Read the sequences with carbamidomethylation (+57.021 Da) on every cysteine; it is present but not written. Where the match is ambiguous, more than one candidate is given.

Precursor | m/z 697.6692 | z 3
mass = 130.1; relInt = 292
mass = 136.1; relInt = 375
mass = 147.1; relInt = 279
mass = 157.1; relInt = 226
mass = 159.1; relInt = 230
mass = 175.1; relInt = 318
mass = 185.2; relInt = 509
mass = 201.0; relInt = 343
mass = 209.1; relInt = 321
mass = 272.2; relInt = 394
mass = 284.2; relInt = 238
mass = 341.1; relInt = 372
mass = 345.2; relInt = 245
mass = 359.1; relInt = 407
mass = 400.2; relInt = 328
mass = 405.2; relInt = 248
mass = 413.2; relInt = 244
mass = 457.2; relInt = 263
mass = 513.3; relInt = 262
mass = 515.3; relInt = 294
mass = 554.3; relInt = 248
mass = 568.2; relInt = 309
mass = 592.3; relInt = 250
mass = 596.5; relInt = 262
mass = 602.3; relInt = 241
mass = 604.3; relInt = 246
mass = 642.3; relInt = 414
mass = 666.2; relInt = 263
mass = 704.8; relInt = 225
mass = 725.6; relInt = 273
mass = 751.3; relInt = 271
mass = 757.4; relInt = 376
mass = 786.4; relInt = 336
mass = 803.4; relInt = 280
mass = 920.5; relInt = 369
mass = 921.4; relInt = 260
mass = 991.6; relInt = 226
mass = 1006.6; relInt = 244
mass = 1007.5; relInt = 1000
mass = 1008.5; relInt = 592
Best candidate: EPEDNVAETVSYDLEKPR
Reliability: high
Chemical formula: C89H139N23O35
Precursor error: +2.6 ppm
Explained intensity: 48%
Bonds covered: 10 of 17
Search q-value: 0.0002
Protein match: Translation initiation factor IF-2 (infB, Q10XM3)
Location: 331-348
Protein's organism: Trichodesmium erythraeum
Observed mass: 2089.986 Da
Order not shown by the fragments: E1-V6, A7-E8, L14-E15
Peak labels: 175.1 = y1+ +R; 272.2 = y2+ +P; 400.2 = y3+ +K; 642.3 = y5+ +LE; 757.4 = y6+ +D; 920.5 = y7+ +Y; 1007.5 = y8+ +S; 554.3 = y9++ +V; 604.3 = y10++ +T; 704.8 = y12++ +AE; 725.6 = b13++; 157.1 = y1-H2O+; 209.1 = b2-H2O+; 666.2 = b6-H2O+; 136.1 = imm(Y); 921.4 = y7+ isotope; 1008.5 = y8+ isotope

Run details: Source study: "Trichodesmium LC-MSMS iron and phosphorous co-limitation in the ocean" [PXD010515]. Organism(s): Trichodesmium erythraeum IMS101. Experimental condition: strain: IMS101. Protease: trypsin. The experiment used Orbitrap Fusion as its mass spectrometer. Fragment masses are of low resolution, good to about 0.5 m/z.